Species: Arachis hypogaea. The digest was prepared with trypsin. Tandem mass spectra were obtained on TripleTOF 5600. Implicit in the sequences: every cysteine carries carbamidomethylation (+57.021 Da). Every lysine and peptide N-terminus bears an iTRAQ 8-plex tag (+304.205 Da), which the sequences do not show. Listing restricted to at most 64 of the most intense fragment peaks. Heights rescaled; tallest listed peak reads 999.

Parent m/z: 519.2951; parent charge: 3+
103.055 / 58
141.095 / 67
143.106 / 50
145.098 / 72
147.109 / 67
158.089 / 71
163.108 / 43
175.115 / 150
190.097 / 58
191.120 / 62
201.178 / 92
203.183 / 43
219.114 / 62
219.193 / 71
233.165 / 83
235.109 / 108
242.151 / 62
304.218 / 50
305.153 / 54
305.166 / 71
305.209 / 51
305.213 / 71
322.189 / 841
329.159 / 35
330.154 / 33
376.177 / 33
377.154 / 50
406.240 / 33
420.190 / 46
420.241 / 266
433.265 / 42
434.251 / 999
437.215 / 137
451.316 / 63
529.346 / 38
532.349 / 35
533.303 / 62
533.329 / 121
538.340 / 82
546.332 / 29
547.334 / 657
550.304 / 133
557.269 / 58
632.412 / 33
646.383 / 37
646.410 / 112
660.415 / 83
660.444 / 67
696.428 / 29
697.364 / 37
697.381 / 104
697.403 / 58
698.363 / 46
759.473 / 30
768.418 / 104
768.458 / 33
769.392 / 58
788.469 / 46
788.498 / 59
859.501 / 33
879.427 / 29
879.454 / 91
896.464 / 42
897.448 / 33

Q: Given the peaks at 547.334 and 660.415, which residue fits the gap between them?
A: The spacing of 113.081 matches leucine or isoleucine (L/I), whose residue mass is 113.084.

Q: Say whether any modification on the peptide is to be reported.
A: No, none.

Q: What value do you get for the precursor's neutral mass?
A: Applying (m/z − 1.00728) × 3 yields 1554.863 Da.

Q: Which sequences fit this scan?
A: ELLQAFIDFR
Reliability: 0.99

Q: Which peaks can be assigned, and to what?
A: 219.114 y3(2+), 242.151 LQ internal, 305.166 y2-NH3, 305.213 tag ion, 322.189 y2, 420.190 y3-NH3, 434.251 b1, 437.215 y3, 547.334 b2, 550.304 y4, 660.415 b3, 697.364 y5, 768.418 y6, 788.469 b4, 879.427 y7-NH3, 896.464 y7

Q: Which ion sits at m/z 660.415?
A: It is b3 at m/z 660.415: the first 3 residues (ELL), charge 1+.

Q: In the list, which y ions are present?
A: y2, y3, y4, y5, y6 and y7.